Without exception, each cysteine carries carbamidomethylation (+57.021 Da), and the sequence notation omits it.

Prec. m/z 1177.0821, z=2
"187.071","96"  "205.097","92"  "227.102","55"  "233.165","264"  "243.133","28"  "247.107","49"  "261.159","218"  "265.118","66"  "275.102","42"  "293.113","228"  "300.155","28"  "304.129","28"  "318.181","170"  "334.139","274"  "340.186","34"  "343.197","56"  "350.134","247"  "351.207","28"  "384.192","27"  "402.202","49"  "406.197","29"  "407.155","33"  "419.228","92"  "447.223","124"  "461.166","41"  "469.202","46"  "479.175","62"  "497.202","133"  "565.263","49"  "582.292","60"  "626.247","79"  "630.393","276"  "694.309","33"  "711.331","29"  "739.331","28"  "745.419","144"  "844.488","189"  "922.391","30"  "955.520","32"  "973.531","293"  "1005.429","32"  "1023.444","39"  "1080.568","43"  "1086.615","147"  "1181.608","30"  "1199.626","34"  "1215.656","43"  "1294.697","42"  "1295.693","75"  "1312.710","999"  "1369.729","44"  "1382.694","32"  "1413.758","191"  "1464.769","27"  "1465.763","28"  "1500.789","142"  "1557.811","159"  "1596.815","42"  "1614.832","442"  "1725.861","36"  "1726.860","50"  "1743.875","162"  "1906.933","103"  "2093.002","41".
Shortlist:
* IFGEYEGGSTPEIEVDRLQTL | 0.99
Modified residues: none | Precursor error: +0.5 ppm | Bonds covered: 15 of 20 | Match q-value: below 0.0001 | From protein: Exported protein (VSAL_II0784, B6ES53) | Protein's organism: Aliivibrio salmonicida | Neutral mass: 2352.150 Da | Order taken from the database: I1-F2, R17-L21
Peaks accounted for:
630.393	y5
745.419	y6
844.488	y7
973.531	y8
1086.615	y9
1215.656	y10
1312.710	y11
1413.758	y12
1500.789	y13
1557.811	y14
1614.832	y15
1743.875	y16
1906.933	y17
2093.002	y19
261.159	b2
318.181	b3
447.223	b4
739.331	b6
343.197	y3-H2O
955.520	y8-H2O
1294.697	y11-H2O
1295.693	y11-NH3
1596.815	y15-H2O
1725.861	y16-H2O
1726.860	y16-NH3
922.391	b9-H2O
1023.444	b10-H2O
233.165	a2
419.228	a4
711.331	a6
187.071	int(GE)
205.097	int(FG)
227.102	int(PE)
243.133	int(EI)
265.118	int(EY-CO)
275.102	int(EY-H2O)
293.113	int(EY)
334.139	int(FGE)
340.186	int(PEI)
350.134	int(GEY)
407.155	int(YEGG)
479.175	int(GEYE)
497.202	int(FGEY)

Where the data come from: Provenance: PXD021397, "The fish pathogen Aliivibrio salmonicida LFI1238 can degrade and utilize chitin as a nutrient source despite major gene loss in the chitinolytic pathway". The sample under study is from Aliivibrio salmonicida LFI1238. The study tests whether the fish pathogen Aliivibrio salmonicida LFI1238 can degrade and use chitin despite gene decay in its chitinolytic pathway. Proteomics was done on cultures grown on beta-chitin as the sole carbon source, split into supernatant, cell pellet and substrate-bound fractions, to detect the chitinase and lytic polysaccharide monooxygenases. Conditions of this sample: strain: LFI1238; medium: minimal medium with 1% beta-chitin as sole carbon source; time: mid-exponential phase. Proteins were proteolysed with trypsin. Instrument and fragmentation method: Q Exactive, HCD.